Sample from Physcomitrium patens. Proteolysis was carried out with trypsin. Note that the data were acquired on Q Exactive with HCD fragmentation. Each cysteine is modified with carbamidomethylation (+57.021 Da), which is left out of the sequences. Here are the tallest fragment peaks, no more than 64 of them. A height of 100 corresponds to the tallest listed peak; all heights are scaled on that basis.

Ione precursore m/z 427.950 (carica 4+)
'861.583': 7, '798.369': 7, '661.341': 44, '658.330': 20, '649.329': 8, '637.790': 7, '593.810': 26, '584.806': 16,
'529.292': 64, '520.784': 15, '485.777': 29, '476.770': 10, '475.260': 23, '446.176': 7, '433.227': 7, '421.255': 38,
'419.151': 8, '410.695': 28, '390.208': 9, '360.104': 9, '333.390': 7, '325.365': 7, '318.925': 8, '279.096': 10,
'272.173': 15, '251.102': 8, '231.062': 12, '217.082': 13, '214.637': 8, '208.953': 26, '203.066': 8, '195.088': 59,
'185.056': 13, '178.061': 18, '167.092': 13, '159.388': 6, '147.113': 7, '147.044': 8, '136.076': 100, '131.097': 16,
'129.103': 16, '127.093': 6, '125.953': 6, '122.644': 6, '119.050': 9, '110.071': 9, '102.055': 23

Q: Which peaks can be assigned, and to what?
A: y2 +PR 272.173, y7++ 421.255, y8++ +E 485.777, y9++ +S 529.292, y10++ +E 593.810, y11++ +E 658.330, b2 +YD 279.096, y8-H2O++ 476.770, y9-NH3++ 520.784, y10-H2O++ 584.806, y11-H2O++ 649.329, a2 251.102, internal DD-CO 203.066, internal ES 217.082, internal DD 231.062, internal DDE 360.104, imm(E) 102.055, imm(Y) 136.076

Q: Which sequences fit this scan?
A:
- YDDEESESRPTKPR, secure, 99%

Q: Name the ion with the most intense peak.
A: Identity of m/z 136.076: imm(Y) - the immonium ion of tyrosine.

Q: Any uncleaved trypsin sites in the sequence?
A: None.